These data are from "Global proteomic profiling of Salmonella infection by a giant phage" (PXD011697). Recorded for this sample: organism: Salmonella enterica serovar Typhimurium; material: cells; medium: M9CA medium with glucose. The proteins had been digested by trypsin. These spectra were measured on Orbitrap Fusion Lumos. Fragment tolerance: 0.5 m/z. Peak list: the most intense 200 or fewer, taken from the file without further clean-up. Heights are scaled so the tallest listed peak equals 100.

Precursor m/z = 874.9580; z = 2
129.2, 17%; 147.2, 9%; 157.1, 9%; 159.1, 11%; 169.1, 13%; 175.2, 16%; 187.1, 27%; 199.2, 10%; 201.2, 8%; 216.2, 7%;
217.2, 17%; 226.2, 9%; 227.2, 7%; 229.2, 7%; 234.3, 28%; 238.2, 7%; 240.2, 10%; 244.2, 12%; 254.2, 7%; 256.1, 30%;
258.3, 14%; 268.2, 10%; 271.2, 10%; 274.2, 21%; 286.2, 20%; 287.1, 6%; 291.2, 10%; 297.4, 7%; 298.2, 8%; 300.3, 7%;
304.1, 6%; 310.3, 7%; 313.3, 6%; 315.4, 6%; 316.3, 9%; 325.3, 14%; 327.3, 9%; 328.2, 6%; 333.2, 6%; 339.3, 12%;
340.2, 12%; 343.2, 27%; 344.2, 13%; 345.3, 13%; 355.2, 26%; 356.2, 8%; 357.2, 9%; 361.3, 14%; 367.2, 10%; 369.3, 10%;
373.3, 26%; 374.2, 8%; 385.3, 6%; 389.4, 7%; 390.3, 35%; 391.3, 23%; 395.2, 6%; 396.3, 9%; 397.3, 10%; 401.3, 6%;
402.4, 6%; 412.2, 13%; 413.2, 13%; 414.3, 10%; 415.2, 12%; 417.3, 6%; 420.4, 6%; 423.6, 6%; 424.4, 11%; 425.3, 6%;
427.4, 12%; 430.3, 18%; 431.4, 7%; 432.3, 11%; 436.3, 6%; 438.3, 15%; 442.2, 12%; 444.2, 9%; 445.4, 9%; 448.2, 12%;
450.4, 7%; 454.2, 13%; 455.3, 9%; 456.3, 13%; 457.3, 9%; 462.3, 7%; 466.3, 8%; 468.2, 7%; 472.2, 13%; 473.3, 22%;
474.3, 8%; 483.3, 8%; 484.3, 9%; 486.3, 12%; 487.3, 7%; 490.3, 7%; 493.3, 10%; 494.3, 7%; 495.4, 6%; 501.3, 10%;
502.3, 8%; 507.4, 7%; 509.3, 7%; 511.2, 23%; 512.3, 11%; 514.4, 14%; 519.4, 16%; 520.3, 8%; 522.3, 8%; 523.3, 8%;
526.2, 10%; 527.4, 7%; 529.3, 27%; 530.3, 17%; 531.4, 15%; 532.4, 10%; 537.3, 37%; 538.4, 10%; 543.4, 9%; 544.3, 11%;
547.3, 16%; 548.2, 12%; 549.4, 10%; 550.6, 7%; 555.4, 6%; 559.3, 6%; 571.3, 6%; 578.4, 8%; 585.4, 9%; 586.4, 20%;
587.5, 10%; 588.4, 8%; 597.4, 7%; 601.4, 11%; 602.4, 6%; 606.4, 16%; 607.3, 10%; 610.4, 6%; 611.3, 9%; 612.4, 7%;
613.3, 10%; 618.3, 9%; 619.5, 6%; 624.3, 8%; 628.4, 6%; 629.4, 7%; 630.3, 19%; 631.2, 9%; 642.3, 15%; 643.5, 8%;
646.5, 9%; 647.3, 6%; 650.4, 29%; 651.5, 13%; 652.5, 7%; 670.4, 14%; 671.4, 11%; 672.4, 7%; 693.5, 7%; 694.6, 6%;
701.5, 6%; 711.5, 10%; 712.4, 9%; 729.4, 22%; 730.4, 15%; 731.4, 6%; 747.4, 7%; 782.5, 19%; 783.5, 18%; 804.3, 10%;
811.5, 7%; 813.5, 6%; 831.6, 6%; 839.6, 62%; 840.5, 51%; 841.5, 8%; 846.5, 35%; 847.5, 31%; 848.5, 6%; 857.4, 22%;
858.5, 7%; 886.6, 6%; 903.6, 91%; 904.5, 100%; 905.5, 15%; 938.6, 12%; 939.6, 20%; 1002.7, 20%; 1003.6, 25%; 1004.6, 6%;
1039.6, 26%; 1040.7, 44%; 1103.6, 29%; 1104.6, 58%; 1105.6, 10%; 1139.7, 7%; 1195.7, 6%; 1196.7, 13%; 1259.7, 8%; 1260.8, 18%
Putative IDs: {"VSSSEGVTVGPVLM[Oxidation]GVSK": "99%"}
Mods: oxidation on M14; Elemental formula: C74H129N19O27S; Mass error: -0.7 ppm; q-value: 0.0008; Precursor neutral mass: 1747.901 Da; Order not fixed by the main ion series: V1-S2, G10-V12, G15-V16
Fragment ions:
m/z 129.2: y1-H2O+
m/z 147.2: y1+
m/z 159.1: a2+
m/z 169.1: b2-H2O+
m/z 187.1: b2+
m/z 216.2: y2-H2O+
m/z 234.3: y2+
m/z 256.1: b3-H2O+
m/z 274.2: b3+
m/z 316.3: y3-NH3+
m/z 343.2: b4-H2O+
m/z 361.3: b4+
m/z 373.3: y4-NH3+
m/z 374.2: y4-NH3+ iso1
m/z 390.3: y4+
m/z 462.3: a5+
m/z 472.2: b5-H2O+
m/z 490.3: b5+
m/z 529.3: b6-H2O+
m/z 537.3: y5+
m/z 538.4: y5+ iso1
m/z 547.3: b6+
m/z 628.4: b7-H2O+
m/z 646.5: b7+
m/z 650.4: y6+
m/z 651.5: y6+ iso1
m/z 729.4: b8-H2O+
m/z 747.4: b8+
m/z 846.5: y8+ or b9+
m/z 903.6: y9+
m/z 1002.7: y10+
m/z 1103.6: y11+
m/z 1259.7: y13+